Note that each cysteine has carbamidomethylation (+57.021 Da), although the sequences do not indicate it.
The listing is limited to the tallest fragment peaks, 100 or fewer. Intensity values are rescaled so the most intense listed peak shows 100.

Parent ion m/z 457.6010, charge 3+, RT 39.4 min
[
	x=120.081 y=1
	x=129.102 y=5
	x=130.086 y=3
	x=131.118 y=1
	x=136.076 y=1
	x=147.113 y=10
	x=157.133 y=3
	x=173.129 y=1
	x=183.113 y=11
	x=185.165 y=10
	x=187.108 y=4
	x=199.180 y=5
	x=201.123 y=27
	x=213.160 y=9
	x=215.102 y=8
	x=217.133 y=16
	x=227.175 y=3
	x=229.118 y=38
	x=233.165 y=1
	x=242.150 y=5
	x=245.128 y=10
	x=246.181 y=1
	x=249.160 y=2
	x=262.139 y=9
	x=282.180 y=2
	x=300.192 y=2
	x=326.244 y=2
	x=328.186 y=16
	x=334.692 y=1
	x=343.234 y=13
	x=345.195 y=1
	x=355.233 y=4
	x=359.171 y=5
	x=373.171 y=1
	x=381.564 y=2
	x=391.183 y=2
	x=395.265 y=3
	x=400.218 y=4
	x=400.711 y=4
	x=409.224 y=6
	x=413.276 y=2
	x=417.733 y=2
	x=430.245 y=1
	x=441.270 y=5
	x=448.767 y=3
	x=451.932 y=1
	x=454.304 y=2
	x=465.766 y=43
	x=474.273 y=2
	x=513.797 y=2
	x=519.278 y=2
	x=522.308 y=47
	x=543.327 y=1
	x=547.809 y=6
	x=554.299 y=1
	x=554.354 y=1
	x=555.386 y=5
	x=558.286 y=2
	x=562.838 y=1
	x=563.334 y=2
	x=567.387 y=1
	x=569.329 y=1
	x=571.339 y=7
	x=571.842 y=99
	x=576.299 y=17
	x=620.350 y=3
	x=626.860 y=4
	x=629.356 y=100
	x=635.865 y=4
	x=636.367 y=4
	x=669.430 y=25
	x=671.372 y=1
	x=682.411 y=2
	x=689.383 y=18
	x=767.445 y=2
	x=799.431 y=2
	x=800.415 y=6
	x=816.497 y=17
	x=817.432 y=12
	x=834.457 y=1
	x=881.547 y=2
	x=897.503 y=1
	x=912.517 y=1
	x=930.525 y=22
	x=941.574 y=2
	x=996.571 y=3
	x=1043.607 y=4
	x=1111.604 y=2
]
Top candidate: LDVILQLGKEDK
Estimated confidence: secure, 99%
Theoretical neutral mass: 1369.7817 Da; Mass error: -0.4 ppm; Precursor neutral mass: 1369.781 Da
Peak annotations: 147.113 y1, 262.139 y2, 391.183 y3, 519.278 y4, 576.299 y5, 689.383 y6, 345.195 y6^2, 409.224 y7^2, 930.525 y8, 465.766 y8^2, 1043.607 y9, 522.308 y9^2, 571.842 y10^2, 381.564 y10^3, 629.356 y11^2, 229.118 b2, 328.186 b3, 441.270 b4, 554.354 b5, 682.411 b6, 129.102 y1-18, 130.086 y1-17, 373.171 y3-18, 558.286 y5-18, 671.372 y6-18, 799.431 y7-18, 800.415 y7-17, 400.218 y7-18^2, 400.711 y7-17^2, 912.517 y8-18, 513.797 y9-17^2, 562.838 y10-18^2, 563.334 y10-17^2, 620.350 y11-18^2, 201.123 a2, 300.192 a3, 413.276 a4, 185.165 internal-VI-28, 187.108 internal-DV-28, 199.180 internal-IL-28, 213.160 internal-VI, 215.102 internal-DV, 227.175 internal-IL, 242.150 internal-LQ, 326.244 internal-VIL, 355.233 internal-ILQ, 454.304 internal-VILQ

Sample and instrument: Fragmented by HCD. No biological sample was used; the peptides were synthesised.